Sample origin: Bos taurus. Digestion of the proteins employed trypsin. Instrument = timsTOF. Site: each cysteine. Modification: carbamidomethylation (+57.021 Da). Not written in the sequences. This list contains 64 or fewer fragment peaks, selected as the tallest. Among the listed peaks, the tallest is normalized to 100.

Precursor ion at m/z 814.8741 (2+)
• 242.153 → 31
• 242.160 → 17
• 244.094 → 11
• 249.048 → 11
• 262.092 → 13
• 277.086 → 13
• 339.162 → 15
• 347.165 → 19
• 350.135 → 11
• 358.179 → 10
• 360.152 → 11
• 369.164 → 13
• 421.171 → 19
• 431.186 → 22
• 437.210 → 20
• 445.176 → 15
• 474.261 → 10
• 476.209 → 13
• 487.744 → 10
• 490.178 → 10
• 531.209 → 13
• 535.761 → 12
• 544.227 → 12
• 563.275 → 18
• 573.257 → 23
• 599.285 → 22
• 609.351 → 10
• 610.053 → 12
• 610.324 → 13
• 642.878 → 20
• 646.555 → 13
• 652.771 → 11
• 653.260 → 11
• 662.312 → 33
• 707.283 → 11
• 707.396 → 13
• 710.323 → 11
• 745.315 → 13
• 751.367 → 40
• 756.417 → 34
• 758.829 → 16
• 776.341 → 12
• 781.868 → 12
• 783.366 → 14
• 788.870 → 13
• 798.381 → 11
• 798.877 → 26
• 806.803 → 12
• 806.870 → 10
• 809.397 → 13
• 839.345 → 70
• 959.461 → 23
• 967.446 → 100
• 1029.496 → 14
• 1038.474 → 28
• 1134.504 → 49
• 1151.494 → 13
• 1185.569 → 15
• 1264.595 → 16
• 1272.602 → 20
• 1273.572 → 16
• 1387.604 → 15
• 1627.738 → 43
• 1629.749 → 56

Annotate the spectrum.
437.210 -> y3, 751.367 -> y6, 967.446 -> y8, 1038.474 -> y9, 1185.569 -> y10, 1272.602 -> y11, 1387.604 -> y12, 242.153 -> b2, 662.312 -> b6, 339.162 -> b3-H2O, 573.257 -> b5-H2O, 350.135 -> internal DSF, 421.171 -> internal DSFA

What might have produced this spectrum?
LQDSFASESNLDFR (99%)

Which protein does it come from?
Nucleoporin 205 (NUP205, A0A3Q1N4S4), residues 1960 to 1973.